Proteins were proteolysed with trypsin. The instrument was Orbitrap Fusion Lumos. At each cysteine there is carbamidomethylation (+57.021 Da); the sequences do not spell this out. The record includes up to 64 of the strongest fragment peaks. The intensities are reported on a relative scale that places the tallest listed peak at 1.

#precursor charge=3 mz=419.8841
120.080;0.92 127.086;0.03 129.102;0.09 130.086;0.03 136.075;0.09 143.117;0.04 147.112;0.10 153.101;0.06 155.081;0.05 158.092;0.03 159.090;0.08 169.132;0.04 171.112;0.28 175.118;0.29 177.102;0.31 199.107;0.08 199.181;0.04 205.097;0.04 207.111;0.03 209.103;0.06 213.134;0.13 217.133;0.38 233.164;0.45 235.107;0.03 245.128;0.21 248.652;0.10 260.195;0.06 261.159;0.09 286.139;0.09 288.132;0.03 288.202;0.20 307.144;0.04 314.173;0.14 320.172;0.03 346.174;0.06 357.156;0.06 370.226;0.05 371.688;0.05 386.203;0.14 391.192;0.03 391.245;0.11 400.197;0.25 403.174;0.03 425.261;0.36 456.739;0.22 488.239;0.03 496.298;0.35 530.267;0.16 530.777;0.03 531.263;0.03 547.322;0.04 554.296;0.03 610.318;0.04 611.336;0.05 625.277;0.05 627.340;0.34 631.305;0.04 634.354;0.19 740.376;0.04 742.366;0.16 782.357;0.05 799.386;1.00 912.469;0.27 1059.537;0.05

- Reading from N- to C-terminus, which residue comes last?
  Residue: arginine (R).

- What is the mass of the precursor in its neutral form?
  Multiplying (m/z − 1.00728) by 3 gives a neutral mass of 1256.630 Da.

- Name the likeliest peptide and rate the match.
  {"TPFLGDMAHIR": "almost certain"}

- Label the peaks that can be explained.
  120.080: immonium F | 158.092: y1-NH3 | 171.112: a2 | 175.118: y1 | 199.107: b2 | 209.103: internal-AH | 213.134: y3++ | 217.133: internal-PF-CO | 233.164: internal-FL-CO | 245.128: internal-PF | 248.652: y4++ | 261.159: internal-FL | 286.139: internal-LGD | 288.202: y2 | 314.173: y5++ | 346.174: b3 | 371.688: y6++ | 386.203: y10+++ | 391.192: y7-H2O++ | 400.197: y7++ | 425.261: y3 | 456.739: y8++ | 496.298: y4 | 530.267: y9++ | 627.340: y5 | 631.305: b6 | 742.366: y6 | 782.357: y7-NH3 | 799.386: y7 | 912.469: y8 | 1059.537: y9